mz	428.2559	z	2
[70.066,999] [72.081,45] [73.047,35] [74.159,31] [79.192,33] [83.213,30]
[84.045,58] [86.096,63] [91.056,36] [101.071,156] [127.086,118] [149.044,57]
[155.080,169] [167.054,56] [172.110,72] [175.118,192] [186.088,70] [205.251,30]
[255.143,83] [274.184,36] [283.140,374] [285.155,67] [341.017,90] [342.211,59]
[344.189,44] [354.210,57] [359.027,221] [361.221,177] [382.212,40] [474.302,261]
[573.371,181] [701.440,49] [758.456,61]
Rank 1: PGQVISVR
Confidence: 99%
PTMs: none
Elemental formula: C37H66N12O11
Theoretical neutral mass: 854.4974 Da
Mass error: -0.2 ppm
Share of listed intensity explained: 82%
Source protein: Small ribosomal subunit protein uS4 (rpsD, Q04MZ3)
Protein's organism: Streptococcus pneumoniae
Stretches of unproven order: none
Identified fragments: 70.066 -> immonium P; 283.140 -> b3; 474.302 -> y4; 175.118 -> y1; 573.371 -> y5; 361.221 -> y3; 155.080 -> b2; 101.071 -> immonium Q; 127.086 -> a2; 255.143 -> a3; 186.088 -> internal GQ; 285.155 -> internal GQV; 86.096 -> immonium L/I; 758.456 -> y7; 342.211 -> y6-H2O++; 84.045 -> immonium Q-NH3; 701.440 -> y6; 72.081 -> immonium V; 344.189 -> y3-NH3; 382.212 -> b4; 274.184 -> y2

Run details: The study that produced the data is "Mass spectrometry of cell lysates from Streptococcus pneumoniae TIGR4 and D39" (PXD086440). The study's record names Streptococcus pneumoniae TIGR4 and Streptococcus pneumoniae D39. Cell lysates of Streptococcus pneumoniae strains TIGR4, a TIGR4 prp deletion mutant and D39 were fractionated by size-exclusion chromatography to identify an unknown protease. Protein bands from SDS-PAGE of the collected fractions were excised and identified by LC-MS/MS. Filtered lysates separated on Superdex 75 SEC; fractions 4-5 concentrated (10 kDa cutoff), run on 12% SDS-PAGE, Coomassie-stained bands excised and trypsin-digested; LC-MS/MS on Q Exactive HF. Digestion of the proteins employed trypsin. Acquired on Q Exactive HF with HCD.